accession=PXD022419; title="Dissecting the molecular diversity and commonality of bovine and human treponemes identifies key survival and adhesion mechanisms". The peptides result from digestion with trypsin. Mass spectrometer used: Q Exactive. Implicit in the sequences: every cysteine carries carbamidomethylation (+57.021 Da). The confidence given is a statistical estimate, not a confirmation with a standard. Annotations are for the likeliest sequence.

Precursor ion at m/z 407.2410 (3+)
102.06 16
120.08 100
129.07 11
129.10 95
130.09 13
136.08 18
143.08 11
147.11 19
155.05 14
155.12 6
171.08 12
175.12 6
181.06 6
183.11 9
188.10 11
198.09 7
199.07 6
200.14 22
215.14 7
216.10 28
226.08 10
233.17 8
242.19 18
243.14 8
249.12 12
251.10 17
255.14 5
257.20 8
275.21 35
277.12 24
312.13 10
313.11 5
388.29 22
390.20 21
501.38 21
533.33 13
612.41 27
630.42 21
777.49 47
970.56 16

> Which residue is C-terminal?
Lysine [K].

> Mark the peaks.
147.11: y(1), 275.21: y(2), 388.29: y(3), 501.38: y(4), 630.42: y(5), 777.49: y(6), 216.10: b(2), 129.10: y(1)-H2O, 130.09: y(1)-NH3, 257.20: y(2)-H2O, 612.41: y(5)-H2O, 198.09: b(2)-H2O, 199.07: b(2)-NH3, 312.13: b(3)-H2O, 313.11: b(3)-NH3, 188.10: a(2), 215.14: int. EL-CO, 242.19: int. LK, 243.14: int. EL, 249.12: int. FE-CO, 277.12: int. FE, 390.20: int. IFE, 102.06: imm. E, 120.08: imm. F

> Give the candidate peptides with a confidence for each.
NTNIFELLKK
Chance of being right: 99%

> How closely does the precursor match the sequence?
The mass error is +3.2 ppm, as the calculated m/z is 407.2397.

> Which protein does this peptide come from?
Peptidase, S41 family (TPHV1_300007, A0A0B7H0A6, Treponema phagedenis), residues 462 to 471 (not unique: other genes encoding it, 1).

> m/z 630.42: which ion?
The peak at m/z 630.42 is assigned to y(5), which represents the last 5 residues (ELLKK), charge 1+.

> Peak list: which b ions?
b2.